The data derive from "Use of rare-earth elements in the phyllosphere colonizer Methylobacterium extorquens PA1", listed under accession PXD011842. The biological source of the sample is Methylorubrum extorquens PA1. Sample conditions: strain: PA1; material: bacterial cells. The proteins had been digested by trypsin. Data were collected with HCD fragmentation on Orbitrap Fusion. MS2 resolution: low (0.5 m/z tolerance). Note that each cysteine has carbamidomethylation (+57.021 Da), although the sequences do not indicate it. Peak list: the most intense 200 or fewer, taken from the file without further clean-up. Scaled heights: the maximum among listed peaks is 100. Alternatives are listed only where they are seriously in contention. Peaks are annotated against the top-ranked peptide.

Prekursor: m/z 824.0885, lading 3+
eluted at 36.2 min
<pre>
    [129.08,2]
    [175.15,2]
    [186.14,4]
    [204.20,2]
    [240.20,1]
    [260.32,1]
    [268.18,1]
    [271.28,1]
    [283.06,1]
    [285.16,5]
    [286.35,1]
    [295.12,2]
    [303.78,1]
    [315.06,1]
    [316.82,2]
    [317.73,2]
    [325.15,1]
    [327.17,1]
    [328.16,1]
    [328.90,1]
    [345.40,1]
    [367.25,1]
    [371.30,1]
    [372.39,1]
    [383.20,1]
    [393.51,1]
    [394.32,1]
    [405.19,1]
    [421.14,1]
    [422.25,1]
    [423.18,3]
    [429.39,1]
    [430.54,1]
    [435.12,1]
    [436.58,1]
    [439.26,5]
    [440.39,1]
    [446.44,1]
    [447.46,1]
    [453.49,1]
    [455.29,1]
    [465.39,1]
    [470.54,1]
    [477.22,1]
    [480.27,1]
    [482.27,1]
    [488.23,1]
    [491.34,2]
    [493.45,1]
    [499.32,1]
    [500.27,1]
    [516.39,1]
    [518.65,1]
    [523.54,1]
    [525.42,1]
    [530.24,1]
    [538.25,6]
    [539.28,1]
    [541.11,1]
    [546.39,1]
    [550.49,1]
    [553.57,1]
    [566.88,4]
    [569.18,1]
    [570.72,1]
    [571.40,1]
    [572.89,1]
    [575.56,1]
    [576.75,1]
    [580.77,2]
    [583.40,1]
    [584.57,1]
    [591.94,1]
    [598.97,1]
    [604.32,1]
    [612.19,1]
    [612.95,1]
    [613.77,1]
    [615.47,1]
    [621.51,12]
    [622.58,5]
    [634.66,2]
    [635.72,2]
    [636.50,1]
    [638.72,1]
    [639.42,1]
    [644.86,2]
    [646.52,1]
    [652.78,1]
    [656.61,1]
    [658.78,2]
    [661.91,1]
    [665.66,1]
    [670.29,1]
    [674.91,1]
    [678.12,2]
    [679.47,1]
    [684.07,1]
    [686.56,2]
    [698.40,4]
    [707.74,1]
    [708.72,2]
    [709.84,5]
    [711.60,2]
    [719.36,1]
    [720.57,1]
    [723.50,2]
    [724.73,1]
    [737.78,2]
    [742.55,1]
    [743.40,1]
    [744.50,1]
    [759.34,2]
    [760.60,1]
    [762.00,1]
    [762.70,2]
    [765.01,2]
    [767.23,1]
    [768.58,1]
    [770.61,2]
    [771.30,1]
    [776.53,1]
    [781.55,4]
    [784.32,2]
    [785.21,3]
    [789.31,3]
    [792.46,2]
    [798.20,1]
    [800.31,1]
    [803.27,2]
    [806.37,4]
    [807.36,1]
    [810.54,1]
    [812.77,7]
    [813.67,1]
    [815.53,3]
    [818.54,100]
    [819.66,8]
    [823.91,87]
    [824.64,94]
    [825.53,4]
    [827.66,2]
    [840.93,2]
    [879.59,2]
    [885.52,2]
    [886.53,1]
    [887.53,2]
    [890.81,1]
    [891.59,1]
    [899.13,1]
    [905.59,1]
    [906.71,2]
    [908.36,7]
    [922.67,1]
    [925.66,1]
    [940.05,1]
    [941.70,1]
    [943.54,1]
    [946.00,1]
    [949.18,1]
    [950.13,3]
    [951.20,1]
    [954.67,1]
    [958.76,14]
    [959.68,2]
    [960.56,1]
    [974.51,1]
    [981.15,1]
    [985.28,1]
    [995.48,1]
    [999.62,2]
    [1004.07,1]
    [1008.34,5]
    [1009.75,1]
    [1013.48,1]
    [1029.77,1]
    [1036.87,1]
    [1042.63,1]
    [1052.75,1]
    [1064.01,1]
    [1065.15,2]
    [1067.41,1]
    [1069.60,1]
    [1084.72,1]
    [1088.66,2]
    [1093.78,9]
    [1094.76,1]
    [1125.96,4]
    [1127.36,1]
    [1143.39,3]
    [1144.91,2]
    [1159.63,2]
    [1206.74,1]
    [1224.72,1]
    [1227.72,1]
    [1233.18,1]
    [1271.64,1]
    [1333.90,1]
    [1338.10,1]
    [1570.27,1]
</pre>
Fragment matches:
  129.08 y1-H2O
  204.20 y2
  285.16 b3
  439.26 b5-NH3
  440.39 b5-NH3 iso1
  538.25 b6-NH3
  539.28 b6-NH3 iso1
  781.55 y23^3
  785.21 b16^2
  879.59 y16^2
  908.36 y17^2
  958.76 y18^2
  1008.34 y19^2
  1065.15 y20^2
  1088.66 y10
  1093.78 y21^2
  1143.39 y22^2
  1159.63 y11
Top hit: QGVGNVTGNDKLQAEGKAQELEGK
Estimated probability: 0.99
Molecular formula: C102H172N32O39; Theoretical neutral mass: 2469.2459 Da; Share of listed intensity explained: 13%; Bonds covered: 12 of 23; Protein: CsbD family protein (BK022_12065, A0A1S1P5K7); Residues: 21-44; Taxon: Methylorubrum extorquens; Precursor neutral mass: 2469.244 Da; Order not fixed by the main ion series: N9-Q13, E15-G16, K17-E22, G23-K24